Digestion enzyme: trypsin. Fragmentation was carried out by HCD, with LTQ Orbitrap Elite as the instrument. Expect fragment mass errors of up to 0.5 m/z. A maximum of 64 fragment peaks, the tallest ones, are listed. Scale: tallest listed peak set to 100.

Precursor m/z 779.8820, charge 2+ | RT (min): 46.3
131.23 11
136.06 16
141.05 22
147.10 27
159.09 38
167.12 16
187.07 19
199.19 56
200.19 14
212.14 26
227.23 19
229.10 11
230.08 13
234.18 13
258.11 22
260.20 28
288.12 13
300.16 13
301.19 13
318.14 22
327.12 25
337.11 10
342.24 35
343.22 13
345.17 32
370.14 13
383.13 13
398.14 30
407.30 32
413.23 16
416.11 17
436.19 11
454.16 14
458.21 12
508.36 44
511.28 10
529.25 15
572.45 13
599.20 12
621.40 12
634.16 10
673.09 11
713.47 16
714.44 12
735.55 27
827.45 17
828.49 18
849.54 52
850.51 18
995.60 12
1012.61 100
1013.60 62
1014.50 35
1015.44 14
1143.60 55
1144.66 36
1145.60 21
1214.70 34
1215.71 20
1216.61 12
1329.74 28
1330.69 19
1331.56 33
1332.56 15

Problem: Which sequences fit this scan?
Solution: {"GTADAMYNNLTFLK": "99%"}

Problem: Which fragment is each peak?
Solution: {"131.23": "a2", "136.06": "Y immonium", "141.05": "b2-H2O", "147.10": "y1", "159.09": "b2", "212.14": "b3-H2O", "230.08": "b3", "260.20": "y2", "327.12": "b4-H2O", "345.17": "b4", "398.14": "b5-H2O", "407.30": "y3", "416.11": "b5", "508.36": "y4", "529.25": "b6-H2O", "572.45": "y9++", "621.40": "y5", "735.55": "y6", "849.54": "y7", "850.51": "y7 isotope", "995.60": "y8-NH3", "1012.61": "y8", "1013.60": "y8 isotope", "1143.60": "y9", "1144.66": "y9 isotope", "1214.70": "y10", "1215.71": "y10 isotope", "1329.74": "y11", "1330.69": "y11 isotope"}

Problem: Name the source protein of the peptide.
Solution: Glucose-1-phosphate adenylyltransferase, GlgD subunit (Ccel_3400, B8I1Q3, Ruminiclostridium cellulolyticum), residues 100 to 113.